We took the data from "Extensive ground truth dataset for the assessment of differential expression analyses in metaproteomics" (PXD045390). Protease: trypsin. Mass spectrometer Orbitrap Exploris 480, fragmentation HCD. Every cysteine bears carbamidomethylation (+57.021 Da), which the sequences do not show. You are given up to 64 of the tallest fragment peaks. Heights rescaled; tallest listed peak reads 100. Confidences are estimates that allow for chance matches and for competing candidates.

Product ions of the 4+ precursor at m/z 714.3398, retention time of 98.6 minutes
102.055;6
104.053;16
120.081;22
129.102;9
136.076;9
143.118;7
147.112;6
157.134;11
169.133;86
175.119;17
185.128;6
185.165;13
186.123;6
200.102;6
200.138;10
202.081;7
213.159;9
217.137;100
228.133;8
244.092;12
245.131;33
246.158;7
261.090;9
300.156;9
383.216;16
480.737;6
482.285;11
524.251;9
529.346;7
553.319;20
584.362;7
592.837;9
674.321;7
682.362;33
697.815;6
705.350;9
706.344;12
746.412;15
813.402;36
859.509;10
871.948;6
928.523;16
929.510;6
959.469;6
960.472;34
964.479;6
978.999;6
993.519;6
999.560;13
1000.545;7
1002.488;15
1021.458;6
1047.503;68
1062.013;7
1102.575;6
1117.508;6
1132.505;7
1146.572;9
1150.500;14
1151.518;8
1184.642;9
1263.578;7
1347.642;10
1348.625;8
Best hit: LMEDAATPHEEAVLSNVSFMEAVHAR, probability 0.99
Modified residues: none
Formula: C122H192N34O41S2
Calculated mass: 2853.3426 Da
Precursor mass error: -4.4 ppm
Backbone bonds with an ion: 14 of 25
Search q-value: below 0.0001
Precursor neutral mass: 2853.330 Da
Order taken from the database: L1-M2, E3-T7, P8-V13, S15-N16
Fragment annotation:
217.14: a2
1047.50: y9
813.40: y7
960.47: y8
682.36: y6
245.13: b2
120.08: imm. F
553.32: y5
175.12: y1
104.05: imm. M
383.22: y3
185.17: VL-CO internal
482.29: y4
1347.64: y12
300.16: EAV internal
1146.57: y10
213.16: VL internal
524.25: y9^2+
261.09: ME internal
1151.52: b21^2+
1062.01: y19^2+
202.08: SN internal
246.16: y2
674.32: y12^2+
102.06: imm. E
697.82: b13^2+
480.74: y8^2+